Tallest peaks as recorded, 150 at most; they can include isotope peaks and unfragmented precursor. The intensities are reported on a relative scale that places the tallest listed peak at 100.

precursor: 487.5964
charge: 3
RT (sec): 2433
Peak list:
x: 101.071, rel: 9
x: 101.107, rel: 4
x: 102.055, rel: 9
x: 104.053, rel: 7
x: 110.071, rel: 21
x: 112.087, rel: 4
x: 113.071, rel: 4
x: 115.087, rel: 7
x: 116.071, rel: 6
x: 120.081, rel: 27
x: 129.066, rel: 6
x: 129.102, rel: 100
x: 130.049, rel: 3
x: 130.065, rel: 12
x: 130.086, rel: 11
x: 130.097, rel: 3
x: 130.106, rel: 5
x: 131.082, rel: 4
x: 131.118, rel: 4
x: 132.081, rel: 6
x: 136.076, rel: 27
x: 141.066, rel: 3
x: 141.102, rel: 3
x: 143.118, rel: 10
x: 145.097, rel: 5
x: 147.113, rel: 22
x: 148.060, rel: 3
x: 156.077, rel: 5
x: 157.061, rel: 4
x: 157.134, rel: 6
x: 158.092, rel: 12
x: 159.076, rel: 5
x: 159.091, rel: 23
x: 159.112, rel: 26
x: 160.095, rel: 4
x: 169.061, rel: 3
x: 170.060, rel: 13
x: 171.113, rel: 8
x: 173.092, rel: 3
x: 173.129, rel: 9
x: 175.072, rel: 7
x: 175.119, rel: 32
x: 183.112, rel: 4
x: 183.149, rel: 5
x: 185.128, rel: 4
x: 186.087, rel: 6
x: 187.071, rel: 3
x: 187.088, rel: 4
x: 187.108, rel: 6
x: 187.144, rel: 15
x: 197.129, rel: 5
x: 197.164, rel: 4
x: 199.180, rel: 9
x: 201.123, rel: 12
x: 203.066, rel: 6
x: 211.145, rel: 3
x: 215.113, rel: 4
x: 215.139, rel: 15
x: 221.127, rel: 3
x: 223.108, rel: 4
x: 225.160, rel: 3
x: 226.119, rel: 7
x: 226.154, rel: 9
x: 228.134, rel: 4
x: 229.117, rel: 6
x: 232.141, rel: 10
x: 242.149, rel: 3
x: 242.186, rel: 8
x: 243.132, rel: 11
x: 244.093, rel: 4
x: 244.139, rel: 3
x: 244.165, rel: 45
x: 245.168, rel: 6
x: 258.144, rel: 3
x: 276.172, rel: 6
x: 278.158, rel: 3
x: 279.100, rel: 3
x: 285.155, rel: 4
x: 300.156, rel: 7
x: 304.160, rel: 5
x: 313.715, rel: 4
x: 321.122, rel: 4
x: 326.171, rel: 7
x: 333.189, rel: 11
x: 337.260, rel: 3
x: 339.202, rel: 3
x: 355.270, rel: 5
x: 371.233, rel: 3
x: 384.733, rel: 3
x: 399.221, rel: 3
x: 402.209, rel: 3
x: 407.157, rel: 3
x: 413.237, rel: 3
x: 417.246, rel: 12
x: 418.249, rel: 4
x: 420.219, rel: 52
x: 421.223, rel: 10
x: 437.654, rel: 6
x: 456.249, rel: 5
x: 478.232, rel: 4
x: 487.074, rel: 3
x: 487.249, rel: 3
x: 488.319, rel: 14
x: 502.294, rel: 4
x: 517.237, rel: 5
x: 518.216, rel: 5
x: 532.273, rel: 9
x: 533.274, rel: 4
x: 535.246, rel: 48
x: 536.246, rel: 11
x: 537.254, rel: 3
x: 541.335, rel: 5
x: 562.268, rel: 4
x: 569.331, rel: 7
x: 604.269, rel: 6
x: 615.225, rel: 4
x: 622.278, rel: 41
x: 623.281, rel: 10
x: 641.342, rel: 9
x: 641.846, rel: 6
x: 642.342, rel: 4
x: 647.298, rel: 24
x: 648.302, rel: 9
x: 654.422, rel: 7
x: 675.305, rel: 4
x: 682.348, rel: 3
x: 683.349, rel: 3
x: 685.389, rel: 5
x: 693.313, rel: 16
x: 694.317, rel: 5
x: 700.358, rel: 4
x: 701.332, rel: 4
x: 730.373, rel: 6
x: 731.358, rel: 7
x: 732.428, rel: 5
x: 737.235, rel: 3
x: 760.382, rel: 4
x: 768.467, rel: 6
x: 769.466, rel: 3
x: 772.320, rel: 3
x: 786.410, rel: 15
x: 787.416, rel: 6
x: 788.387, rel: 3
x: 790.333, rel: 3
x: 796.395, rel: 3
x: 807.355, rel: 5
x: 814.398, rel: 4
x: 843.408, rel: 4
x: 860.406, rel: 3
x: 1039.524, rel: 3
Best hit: LKLEGLNASDSTGR (prob. 0.99)
Modified residues: none; Chemical formula: C60H105N19O23; Calculated monoisotopic mass: 1459.7631 Da; Intensity explained: 29%; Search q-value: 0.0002; Measured neutral mass: 1459.767 Da; Order not shown by the fragments: L1-K2, E4-G5
Peak annotations: 175.119 = y1; 232.141 = y2; 333.189 = y3; 420.219 = y4; 535.246 = y5; 622.278 = y6; 693.313 = y7; 807.355 = y8; 242.186 = b2; 355.270 = b3; 541.335 = b5; 654.422 = b6; 768.467 = b7; 384.733 = b7++; 158.092 = y1-NH3; 215.113 = y2-NH3; 402.209 = y4-H2O; 517.237 = y5-H2O; 518.216 = y5-NH3; 604.269 = y6-H2O; 675.305 = y7-H2O; 790.333 = y8-NH3; 225.160 = b2-NH3; 337.260 = b3-H2O; 285.155 = int GLN; 300.156 = int LEG; 413.237 = int LEGL; 101.107 = immonium K; 102.055 = immonium E; 112.087 = immonium R-NH3; 421.223 = y4 isotope; 536.246 = y5 isotope; 537.254 = y5 2nd isotope; 623.281 = y6 isotope; 694.317 = y7 isotope; 769.466 = b7 isotope

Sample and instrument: Sample from Drosophila melanogaster. Digestion was done with trypsin. Recorded with HCD fragmentation (instrument: Q Exactive).